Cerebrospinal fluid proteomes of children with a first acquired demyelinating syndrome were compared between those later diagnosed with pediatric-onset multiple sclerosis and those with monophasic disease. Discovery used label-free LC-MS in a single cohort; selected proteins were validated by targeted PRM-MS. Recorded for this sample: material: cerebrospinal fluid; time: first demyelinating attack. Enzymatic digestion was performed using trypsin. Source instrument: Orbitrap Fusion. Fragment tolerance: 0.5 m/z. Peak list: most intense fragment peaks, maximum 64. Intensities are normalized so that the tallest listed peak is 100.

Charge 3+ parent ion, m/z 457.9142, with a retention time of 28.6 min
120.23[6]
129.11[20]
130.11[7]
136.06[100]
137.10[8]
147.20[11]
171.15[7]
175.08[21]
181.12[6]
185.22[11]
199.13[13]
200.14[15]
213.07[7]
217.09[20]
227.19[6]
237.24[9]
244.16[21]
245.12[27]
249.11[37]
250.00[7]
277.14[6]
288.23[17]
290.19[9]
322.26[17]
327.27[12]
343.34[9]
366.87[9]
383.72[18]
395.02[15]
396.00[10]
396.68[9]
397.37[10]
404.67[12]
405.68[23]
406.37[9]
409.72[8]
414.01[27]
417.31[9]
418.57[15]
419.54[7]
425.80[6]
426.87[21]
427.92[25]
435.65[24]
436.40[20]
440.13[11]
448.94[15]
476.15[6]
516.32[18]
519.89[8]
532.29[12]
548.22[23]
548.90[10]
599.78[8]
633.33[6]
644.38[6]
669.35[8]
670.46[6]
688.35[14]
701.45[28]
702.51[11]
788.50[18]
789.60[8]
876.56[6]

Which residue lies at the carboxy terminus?
It is arginine (R).

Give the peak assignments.
175.08 (y1) | 288.23 (y2) | 417.31 (y3) | 516.32 (y4) | 644.38 (y5) | 701.45 (y6) | 788.50 (y7) | 395.02 (y7^2) | 476.15 (y8^2) | 519.89 (y9^2) | 548.22 (y10^2) | 277.14 (b2) | 599.78 (b11^2) | 327.27 (b6-18^2) | 249.11 (a2) | 136.06 (imm Y) | 702.51 (y6+i) | 789.60 (y7+i)

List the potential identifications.
* YLGSYSGKVELR	0.99